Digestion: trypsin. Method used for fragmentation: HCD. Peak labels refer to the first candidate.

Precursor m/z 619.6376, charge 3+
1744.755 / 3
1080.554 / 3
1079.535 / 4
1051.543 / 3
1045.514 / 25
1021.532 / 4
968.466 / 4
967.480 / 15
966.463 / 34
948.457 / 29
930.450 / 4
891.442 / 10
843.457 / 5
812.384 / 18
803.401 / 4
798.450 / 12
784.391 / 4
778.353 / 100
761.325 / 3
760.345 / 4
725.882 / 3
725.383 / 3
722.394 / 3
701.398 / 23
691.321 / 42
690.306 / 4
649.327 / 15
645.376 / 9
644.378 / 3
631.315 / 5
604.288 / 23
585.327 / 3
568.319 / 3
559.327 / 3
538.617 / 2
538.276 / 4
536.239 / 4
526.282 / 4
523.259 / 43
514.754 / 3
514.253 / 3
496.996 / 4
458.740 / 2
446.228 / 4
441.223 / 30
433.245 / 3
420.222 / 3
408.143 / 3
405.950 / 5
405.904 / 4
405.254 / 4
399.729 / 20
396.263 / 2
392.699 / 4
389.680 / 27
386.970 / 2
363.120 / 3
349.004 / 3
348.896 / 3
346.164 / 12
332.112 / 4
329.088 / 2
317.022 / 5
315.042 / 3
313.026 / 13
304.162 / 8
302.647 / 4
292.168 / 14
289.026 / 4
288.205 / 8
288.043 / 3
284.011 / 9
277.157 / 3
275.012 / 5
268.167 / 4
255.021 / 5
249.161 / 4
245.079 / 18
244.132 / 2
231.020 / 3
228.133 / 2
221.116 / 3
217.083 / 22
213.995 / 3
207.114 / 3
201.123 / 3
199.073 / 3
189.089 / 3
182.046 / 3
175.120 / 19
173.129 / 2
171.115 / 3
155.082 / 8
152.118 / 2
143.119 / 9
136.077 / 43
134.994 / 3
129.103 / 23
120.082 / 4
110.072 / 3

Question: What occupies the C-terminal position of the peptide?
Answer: Arginine, R.

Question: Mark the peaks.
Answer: {"175.120": "y1+", "304.162": "y2+", "441.223": "y3+", "221.116": "y3++", "604.288": "y4+", "302.647": "y4++", "691.321": "y5+", "346.164": "y5++", "778.353": "y6+", "389.680": "y6++", "891.442": "y7+", "948.457": "y8+", "1045.514": "y9+", "523.259": "y9++", "725.383": "y12++", "538.276": "y13+++", "245.079": "b2+", "408.143": "b3+", "536.239": "b4+", "649.327": "b5+", "812.384": "b6+", "966.463": "b8+", "760.345": "y6-H2O+", "761.325": "y6-NH3+", "930.450": "y8-H2O+", "514.253": "y9-H2O++", "631.315": "b5-H2O+", "217.083": "a2+", "784.391": "a6+", "143.119": "internal GL-CO", "155.082": "internal PG", "171.115": "internal GL", "173.129": "internal LS-CO", "201.123": "internal LS", "249.161": "internal LY-CO", "268.167": "internal PGL", "277.157": "internal LY", "292.168": "internal YK", "405.254": "internal YKL", "568.319": "internal YKLY", "110.072": "imm(H)", "136.077": "imm(Y)", "514.754": "y9-H2O++ isotope", "725.882": "y12++ isotope"}

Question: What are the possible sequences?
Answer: {"N(deam)EYKLYPGLSSYHER": "confident, 99%"}